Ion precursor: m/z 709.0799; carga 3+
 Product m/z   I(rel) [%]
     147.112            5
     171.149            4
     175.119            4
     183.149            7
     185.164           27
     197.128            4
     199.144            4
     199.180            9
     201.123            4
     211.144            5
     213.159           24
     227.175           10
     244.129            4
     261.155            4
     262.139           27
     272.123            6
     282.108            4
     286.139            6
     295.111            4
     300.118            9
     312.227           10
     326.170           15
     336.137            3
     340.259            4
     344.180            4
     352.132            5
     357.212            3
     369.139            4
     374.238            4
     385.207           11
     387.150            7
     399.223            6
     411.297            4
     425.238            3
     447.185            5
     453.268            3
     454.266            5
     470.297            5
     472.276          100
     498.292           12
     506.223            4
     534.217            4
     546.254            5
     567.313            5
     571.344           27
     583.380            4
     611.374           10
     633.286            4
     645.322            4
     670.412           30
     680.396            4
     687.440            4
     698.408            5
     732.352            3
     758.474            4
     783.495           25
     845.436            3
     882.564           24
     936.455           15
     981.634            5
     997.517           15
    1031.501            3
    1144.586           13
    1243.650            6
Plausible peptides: {"IVGDLISPSDFVVLVVPIDK": "99%"}
Modified residues: none
Elemental formula: C100H165N21O29
Calculated mass: 2124.2082 Da
Error: +4.5 ppm
Explained intensity: 85%
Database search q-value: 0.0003
Protein match: Small GTP-binding protein (Cthe_0042, A3DBF4)
Position in protein: 173-192
Protein's organism: Acetivibrio thermocellus
Neutral mass: 2124.218 Da
Stretches of unproven order: I1-V2, G3-D4, P8-D10, P17-I18
Marked peaks:
147.112 y1
171.149 internal VV-CO
183.149 internal PI-CO
185.164 a2
197.128 internal VP
199.144 internal VV
199.180 internal LI-CO
201.123 internal IS
211.144 internal PI
213.159 b2
227.175 internal LI
244.129 y2-H2O
262.139 y2
272.123 internal VGD
282.108 internal PSD-H2O
286.139 internal GDL
300.118 internal PSD
312.227 internal VVL
326.170 internal PID
357.212 y3-H2O
385.207 b4
387.150 internal SPSD
399.223 internal GDLI
411.297 internal VVLV
425.238 internal VPID
447.185 internal PSDF
454.266 y4-H2O
470.297 a5
472.276 y4
498.292 b5
546.254 internal PSDFV
571.344 y5
583.380 a6
611.374 b6
645.322 internal PSDFVV
670.412 y6
680.396 b7-H2O
698.408 b7
783.495 y7
882.564 y8
981.634 y9
997.517 b10
1144.586 b11
1243.650 b12

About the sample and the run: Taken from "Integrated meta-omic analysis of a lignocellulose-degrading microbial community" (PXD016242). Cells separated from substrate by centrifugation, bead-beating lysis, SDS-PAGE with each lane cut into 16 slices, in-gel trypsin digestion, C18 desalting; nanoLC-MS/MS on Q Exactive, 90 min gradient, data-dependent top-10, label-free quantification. Conditions of this sample: organism: SEM1b microbial consortium (Ruminiclostridium thermocellum, Coprothermobacter proteolyticus, Methanothermobacter thermautotrophicus and others); material: cells from culture; medium: spruce cellulose medium; time: 18 h. The sample was digested using trypsin. Acquired on Q Exactive with HCD.